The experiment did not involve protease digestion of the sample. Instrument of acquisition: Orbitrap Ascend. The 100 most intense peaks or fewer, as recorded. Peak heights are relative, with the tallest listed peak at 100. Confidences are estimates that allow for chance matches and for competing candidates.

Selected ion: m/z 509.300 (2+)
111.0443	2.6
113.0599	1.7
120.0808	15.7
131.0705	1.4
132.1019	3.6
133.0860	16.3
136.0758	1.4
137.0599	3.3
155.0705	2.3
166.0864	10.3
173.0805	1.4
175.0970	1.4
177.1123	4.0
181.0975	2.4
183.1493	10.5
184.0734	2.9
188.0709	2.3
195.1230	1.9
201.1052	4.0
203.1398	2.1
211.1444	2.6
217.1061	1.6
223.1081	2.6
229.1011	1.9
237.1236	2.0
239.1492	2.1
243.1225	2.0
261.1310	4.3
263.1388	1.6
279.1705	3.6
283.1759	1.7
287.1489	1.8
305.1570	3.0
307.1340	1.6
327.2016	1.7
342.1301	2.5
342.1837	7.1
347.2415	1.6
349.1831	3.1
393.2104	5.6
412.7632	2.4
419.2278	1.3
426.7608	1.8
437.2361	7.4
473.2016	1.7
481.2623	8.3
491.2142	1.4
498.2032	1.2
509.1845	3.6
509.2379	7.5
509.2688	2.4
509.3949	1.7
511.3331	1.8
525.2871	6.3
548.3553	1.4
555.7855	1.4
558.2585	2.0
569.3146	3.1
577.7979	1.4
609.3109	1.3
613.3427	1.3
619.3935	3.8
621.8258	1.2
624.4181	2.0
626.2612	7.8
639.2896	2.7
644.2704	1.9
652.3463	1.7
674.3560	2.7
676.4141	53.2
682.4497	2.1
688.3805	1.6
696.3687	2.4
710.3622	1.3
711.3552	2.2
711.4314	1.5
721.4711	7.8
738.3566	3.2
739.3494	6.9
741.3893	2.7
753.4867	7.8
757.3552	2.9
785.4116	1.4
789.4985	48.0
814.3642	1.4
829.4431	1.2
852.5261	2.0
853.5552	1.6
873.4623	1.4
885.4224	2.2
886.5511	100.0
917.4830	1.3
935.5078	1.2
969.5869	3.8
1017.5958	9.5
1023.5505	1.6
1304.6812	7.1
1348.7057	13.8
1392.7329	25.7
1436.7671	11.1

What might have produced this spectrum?
* MPLGARILF	0.99

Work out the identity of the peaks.
166.0864 (y1+); 279.1705 (y2+); 548.3553 (y4+); 619.3935 (y5+); 676.4141 (y6+); 789.4985 (y7+); 886.5511 (y8+); 229.1011 (b2+); 342.1837 (b3+); 426.7608 (b8++); 201.1052 (a2+); 1017.5958 (parent+); 183.1493 (internal PL-CO); 211.1444 (internal PL); 120.0808 (immonium F)

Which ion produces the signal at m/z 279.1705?
The annotation at m/z 279.1705 is y2+, which stands for the last 2 residues (LF), charge 1+.